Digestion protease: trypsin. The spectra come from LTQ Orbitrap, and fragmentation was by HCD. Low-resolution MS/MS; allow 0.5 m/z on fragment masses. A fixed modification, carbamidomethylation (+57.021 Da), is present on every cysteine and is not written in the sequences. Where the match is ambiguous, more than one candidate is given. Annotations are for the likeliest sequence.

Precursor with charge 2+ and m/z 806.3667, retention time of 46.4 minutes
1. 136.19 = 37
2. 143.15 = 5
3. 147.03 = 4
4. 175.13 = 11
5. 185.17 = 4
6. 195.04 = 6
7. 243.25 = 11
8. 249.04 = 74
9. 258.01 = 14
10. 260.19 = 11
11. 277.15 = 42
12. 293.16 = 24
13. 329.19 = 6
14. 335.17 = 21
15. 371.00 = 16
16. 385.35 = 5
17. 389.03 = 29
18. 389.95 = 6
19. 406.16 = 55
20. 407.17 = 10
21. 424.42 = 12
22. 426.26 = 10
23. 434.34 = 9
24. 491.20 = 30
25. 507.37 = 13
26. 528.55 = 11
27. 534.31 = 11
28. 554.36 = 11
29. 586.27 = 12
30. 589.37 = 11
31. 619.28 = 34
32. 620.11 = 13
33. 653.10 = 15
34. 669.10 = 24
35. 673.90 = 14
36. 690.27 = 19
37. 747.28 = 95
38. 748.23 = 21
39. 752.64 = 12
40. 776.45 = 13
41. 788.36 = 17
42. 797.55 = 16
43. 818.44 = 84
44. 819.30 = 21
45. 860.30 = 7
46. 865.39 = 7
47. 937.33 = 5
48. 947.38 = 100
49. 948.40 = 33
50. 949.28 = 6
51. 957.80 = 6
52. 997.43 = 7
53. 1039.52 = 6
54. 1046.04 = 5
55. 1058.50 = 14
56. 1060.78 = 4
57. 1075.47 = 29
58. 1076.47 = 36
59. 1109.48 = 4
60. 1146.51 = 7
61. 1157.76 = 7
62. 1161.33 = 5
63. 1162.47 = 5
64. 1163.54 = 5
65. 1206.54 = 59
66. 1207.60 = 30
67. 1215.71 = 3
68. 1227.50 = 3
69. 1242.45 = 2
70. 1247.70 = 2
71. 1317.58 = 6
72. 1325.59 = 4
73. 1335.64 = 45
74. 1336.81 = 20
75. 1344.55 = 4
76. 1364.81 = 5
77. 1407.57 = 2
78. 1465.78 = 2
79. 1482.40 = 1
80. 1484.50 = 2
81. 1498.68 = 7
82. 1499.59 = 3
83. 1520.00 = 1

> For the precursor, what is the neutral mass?
1610.719 Da, where the mass equals 2 times (m/z − 1.00728).

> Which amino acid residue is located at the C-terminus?
R (arginine).

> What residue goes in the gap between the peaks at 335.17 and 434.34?
Measured gap 99.17 versus residue mass 99.07: a match to valine (V).

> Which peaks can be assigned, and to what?
m/z 175.13: y1+ +R
m/z 335.17: y2+ +C
m/z 434.34: y3+ +V
m/z 491.20: y4+ +G
m/z 619.28: y5+ +Q
m/z 690.27: y6+ +A
m/z 747.28: y7+ +G
m/z 818.44: y8+ +A
m/z 947.38: y9+ +E
m/z 1075.47: y10+ +Q
m/z 1206.54: y11+ +M
m/z 1335.64: y12+ +E
m/z 1498.68: y13+ +Y
m/z 277.15: b2+ +IY
m/z 406.16: b3+ +E
m/z 865.39: b7+
m/z 1058.50: y10-NH3+
m/z 1317.58: y12-H2O+
m/z 776.45: b6-H2O+
m/z 1161.33: b11-NH3+
m/z 249.04: a2+
m/z 797.55: precursor-H2O++
m/z 136.19: imm Y
m/z 407.17: b3+ 13C
m/z 620.11: y5+ 13C
m/z 748.23: y7+ 13C
m/z 819.30: y8+ 13C
m/z 948.40: y9+ 13C
m/z 1207.60: y11+ 13C
m/z 1336.81: y12+ 13C
m/z 1499.59: y13+ 13C

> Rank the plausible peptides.
IYEMQEAGAQGVCR - 0.99